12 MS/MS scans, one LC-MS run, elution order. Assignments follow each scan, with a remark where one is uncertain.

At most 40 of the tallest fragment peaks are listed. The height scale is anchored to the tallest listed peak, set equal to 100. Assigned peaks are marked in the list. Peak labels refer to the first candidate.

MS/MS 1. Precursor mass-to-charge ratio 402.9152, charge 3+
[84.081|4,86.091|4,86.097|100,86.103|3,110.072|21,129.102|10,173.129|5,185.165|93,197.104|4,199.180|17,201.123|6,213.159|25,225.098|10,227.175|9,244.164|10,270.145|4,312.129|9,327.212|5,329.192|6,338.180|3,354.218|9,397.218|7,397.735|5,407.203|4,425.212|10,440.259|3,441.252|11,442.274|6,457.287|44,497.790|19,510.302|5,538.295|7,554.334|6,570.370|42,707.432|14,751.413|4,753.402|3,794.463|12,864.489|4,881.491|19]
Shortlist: unidentified
Observed mass: 1205.724 Da

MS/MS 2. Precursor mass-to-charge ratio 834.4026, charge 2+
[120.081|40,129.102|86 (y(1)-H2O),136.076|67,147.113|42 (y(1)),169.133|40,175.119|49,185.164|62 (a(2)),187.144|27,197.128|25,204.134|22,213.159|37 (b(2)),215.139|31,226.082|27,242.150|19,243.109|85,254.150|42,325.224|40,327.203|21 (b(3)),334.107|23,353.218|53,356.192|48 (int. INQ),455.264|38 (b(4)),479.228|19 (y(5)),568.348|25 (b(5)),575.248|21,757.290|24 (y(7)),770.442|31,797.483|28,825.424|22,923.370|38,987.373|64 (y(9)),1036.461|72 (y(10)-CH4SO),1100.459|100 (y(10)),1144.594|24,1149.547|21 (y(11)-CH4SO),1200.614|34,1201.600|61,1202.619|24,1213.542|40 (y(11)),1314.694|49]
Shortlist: {"VINQILTEM[Dioxidation]DGM[Oxidation]GAK": "90%"}
Error: +0.0 ppm; Observed mass: 1666.791 Da; Order taken from the database: V1-I2, T7-E8, M9-D10, G11-A14

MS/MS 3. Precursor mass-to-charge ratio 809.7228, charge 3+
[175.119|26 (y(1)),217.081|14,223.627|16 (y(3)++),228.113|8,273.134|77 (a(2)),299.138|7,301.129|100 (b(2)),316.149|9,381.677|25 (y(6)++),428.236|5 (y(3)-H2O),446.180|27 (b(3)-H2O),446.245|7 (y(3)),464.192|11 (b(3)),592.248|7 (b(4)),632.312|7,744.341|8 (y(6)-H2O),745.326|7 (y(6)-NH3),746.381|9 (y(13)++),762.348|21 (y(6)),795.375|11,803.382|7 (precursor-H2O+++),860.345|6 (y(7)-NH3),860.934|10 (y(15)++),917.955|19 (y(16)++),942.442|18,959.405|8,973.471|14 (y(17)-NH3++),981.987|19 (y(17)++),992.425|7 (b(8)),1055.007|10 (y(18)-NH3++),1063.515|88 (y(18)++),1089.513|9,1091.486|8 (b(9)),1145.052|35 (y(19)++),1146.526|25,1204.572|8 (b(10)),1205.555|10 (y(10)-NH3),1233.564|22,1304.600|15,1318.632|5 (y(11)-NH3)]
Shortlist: {"HYYQNTQGVIFVVDSNDRDR as its M+1 isotope": "99%"}
Observed mass: 2426.147 Da (M+1 peak); Order taken from the database: T6-Q7, F11-D14, S15-D17, R18-D19

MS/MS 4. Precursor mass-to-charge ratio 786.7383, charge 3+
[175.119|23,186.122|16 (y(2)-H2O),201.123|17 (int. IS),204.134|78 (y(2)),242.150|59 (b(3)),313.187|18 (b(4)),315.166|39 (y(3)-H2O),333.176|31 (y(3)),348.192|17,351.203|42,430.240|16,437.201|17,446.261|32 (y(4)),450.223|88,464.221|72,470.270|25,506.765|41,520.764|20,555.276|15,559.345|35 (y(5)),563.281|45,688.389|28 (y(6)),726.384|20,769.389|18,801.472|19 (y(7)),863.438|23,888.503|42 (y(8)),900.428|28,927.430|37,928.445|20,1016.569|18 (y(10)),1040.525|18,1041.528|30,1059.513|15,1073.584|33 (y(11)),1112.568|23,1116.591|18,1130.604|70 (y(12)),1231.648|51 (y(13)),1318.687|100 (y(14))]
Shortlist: {"AGLAEKMSHISTGGGASLELLEGK as its M+2 isotope": "90%"}
Observed mass: 2357.193 Da (M+2 peak); Order taken from the database: A1-L3, E5-I10, G15-A16, G23-K24

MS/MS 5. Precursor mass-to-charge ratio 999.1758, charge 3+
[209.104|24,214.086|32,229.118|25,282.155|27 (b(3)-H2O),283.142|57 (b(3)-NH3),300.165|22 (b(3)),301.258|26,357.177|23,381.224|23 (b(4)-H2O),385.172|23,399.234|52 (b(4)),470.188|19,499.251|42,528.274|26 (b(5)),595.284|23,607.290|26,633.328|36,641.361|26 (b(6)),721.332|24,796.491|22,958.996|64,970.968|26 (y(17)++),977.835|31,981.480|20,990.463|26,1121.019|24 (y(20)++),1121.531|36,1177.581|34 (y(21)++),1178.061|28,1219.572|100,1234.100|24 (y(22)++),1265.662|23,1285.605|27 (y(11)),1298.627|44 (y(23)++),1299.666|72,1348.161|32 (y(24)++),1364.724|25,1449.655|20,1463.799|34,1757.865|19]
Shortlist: {"NGKVEIIANDQGNRVTPSYVAFTESER as its M+1 isotope": "90%"}
Observed mass: 2994.506 Da (M+1 peak); Order taken from the database: N1-K3, A8-D10, Q11-T16, P17-R27

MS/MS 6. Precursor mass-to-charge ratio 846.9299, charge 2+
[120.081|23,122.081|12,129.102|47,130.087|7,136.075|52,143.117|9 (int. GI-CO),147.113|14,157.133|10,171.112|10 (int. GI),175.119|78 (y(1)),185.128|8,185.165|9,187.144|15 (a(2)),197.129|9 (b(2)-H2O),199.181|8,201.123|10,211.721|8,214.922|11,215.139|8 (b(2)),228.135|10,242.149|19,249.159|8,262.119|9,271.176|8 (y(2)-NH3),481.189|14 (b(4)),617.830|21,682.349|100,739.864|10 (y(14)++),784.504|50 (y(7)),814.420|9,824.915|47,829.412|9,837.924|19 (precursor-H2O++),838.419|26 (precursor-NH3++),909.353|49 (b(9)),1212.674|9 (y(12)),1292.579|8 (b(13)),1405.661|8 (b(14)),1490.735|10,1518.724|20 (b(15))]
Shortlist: {"TLDEGQAGDNVGILIR, carrying a sodium ion in place of a proton (+21.982 Da) at an undetermined site": "20%", "TLDEGQAGDNVGILLR, carrying a sodium ion in place of a proton (+21.982 Da) at an undetermined site": "20%", "something unlisted": "60%"}
Observed mass: 1691.845 Da

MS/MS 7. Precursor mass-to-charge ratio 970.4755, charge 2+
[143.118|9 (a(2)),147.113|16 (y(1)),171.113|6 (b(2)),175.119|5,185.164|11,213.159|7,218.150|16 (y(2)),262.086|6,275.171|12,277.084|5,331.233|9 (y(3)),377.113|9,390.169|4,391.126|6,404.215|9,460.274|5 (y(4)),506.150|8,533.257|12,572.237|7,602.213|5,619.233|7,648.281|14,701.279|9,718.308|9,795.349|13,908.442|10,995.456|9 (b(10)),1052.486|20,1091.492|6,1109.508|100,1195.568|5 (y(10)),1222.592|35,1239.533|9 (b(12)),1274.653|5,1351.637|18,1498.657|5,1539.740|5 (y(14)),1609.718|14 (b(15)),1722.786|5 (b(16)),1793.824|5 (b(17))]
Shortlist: {"GLETGSSLVEEDQLELAK plus a sodium ion in place of a proton (+21.982 Da), site not determined": "90%"}
Observed mass: 1938.936 Da

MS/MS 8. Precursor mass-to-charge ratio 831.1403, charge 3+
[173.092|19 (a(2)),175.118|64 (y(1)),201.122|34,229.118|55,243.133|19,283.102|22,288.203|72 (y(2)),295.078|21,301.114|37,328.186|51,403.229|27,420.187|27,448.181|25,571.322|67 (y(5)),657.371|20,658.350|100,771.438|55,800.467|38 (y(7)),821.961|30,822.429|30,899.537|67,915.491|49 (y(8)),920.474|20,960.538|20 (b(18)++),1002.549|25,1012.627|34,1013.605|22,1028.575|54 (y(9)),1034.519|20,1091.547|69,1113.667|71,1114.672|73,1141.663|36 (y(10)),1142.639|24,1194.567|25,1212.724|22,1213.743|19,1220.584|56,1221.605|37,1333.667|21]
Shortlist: {"EAAALRPDKNVAILLDTKGPEIR as its M+1 isotope": "90%"}
Observed mass: 2490.399 Da (M+1 peak); Order taken from the database: E1-I13, T17-K18, G19-E21

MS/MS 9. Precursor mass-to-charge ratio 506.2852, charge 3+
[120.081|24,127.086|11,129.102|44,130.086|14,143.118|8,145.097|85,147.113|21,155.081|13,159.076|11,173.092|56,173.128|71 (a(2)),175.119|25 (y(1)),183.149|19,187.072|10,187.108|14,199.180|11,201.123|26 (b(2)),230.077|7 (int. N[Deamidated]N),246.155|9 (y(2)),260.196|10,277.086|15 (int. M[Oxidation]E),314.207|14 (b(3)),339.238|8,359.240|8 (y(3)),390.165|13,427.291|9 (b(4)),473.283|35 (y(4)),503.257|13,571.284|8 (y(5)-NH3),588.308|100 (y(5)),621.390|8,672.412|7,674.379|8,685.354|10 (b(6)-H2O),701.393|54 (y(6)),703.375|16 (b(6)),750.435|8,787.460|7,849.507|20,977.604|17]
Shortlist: {"TVLIM[Oxidation]ELIN[Deamidated]NIAR": "95%"}
Error: +0.5 ppm; Observed mass: 1515.834 Da; Order taken from the database: T1-V2, M5-E6

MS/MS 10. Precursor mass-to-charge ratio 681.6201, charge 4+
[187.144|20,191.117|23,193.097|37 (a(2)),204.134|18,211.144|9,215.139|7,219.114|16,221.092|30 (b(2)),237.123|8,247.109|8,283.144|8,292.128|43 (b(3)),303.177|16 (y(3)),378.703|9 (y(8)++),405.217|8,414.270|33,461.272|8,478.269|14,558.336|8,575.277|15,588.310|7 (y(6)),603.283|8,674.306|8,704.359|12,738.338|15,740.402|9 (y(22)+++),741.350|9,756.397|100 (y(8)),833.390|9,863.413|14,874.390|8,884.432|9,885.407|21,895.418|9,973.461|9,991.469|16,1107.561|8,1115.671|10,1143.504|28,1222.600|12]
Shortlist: {"GYALVSGGTDNHLLLVDLKPAGIDGAR as its M+1 isotope": "90%"}
Observed mass: 2722.451 Da (M+1 peak); Order taken from the database: G1-Y2, L4-V5, S6-K19, P20-A21, G22-D24, G25-R27

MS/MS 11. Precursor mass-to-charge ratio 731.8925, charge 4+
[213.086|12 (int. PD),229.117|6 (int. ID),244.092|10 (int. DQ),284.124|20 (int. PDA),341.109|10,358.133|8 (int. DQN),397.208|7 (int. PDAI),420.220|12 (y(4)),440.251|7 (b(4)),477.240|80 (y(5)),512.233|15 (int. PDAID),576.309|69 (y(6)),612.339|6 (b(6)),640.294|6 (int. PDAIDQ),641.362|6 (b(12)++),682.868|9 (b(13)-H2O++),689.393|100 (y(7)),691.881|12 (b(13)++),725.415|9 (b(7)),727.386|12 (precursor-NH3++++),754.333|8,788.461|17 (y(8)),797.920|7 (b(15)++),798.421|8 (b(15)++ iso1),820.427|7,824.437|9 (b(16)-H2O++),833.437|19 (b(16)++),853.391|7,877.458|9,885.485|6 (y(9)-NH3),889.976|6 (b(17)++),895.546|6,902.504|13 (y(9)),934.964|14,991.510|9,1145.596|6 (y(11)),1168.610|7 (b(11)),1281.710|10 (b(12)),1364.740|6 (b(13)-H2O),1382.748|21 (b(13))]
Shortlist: {"TPIQTALKDAELTPDAIDQNVLVGGSTR as its M+1 isotope": "99%"}
Observed mass: 2923.541 Da (M+1 peak); Order taken from the database: T1-Q4, T5-A6, K8-E11, P14-D15, D18-Q19, G25-R28

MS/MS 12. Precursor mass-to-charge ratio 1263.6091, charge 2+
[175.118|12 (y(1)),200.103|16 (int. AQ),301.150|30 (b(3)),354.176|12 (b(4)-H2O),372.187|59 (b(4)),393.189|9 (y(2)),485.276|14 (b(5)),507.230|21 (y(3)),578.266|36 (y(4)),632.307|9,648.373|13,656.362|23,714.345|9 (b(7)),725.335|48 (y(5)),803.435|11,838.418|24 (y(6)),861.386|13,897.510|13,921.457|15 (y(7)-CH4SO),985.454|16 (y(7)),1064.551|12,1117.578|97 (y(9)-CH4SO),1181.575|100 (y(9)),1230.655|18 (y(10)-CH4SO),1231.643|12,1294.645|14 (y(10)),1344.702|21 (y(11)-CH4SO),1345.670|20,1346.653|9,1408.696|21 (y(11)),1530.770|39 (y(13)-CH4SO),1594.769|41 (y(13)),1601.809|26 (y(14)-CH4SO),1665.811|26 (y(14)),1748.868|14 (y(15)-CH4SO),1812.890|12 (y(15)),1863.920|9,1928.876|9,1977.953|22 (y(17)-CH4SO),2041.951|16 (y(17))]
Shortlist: {"TAQAINDFAGENLPVM[Oxidation]IFANW[Dioxidation]R": "90%"}
Error: +1.1 ppm; Observed mass: 2525.204 Da; Order taken from the database: T1-Q3, N6-D7, G10-E11, P14-V15

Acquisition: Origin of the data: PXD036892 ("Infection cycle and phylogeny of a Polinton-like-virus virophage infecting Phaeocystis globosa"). The study isolates and characterises a virophage (PgVV-14T) that co-infects the alga Phaeocystis globosa together with the giant virus PgV-14T. Proteomics was done on purified viral particles, a virophage-only lysate, and infected versus control cells at early, middle and late infection (4, 6 and 8 h). Protease for the digest: trypsin. Precursor fragmentation: HCD.